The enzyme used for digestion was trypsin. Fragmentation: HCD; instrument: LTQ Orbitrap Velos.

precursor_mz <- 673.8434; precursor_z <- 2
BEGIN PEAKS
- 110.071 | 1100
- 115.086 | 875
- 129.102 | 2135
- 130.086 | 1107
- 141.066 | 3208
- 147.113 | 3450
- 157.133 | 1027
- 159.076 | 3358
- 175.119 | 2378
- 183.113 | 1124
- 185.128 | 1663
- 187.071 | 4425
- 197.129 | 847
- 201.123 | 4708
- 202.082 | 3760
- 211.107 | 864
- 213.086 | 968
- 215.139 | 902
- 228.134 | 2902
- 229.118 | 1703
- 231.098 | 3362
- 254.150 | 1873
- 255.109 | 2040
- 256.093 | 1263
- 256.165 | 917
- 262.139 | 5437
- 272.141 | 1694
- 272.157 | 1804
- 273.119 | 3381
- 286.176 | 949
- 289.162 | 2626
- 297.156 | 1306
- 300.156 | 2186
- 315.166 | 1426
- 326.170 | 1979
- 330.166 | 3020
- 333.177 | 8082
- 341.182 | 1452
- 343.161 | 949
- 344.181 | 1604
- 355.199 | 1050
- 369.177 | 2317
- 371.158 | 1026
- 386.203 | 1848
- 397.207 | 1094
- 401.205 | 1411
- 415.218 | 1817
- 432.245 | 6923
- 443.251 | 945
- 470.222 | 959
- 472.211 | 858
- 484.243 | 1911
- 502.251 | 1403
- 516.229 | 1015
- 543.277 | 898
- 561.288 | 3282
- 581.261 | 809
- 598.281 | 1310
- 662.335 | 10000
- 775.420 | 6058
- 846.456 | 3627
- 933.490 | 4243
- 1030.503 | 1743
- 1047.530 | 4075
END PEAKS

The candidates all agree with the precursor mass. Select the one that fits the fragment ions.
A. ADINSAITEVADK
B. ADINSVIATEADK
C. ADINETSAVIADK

Select A (ADINSAITEVADK). Matched b and y ions per candidate: 12 for A, 8 for B and 7 for C.

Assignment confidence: 0.99
Peak annotations: 129.102 is y1-H2O, 130.086 is y1-NH3, 147.113 is y1, 157.133 is internal-AI-CO, 159.076 is a2, 185.128 is internal-AI, 187.071 is b2, 197.129 is internal-IT-H2O, 201.123 is internal-DI-CO, 202.082 is internal-NS, 213.086 is internal-TE-H2O, 215.139 is internal-IT, 228.134 is internal-IN, 229.118 is internal-DI, 231.098 is internal-TE, 255.109 is internal-NSA-H2O, 262.139 is y2, 272.157 is a3, 273.119 is internal-NSA, 286.176 is internal-AIT, 300.156 is b3, 315.166 is y3-H2O, 326.170 is internal-ITE-H2O, 330.166 is internal-TEV, 333.177 is y3, 343.161 is internal-DIN, 344.181 is internal-ITE, 386.203 is internal-INSA, 401.205 is internal-TEVA, 415.218 is y4-NH3, 432.245 is y4, 443.251 is internal-ITEV, 543.277 is y5-H2O, 561.288 is y5, 662.335 is y6, 775.420 is y7, 846.456 is y8, 933.490 is y9, 1030.503 is y10-NH3, 1047.530 is y10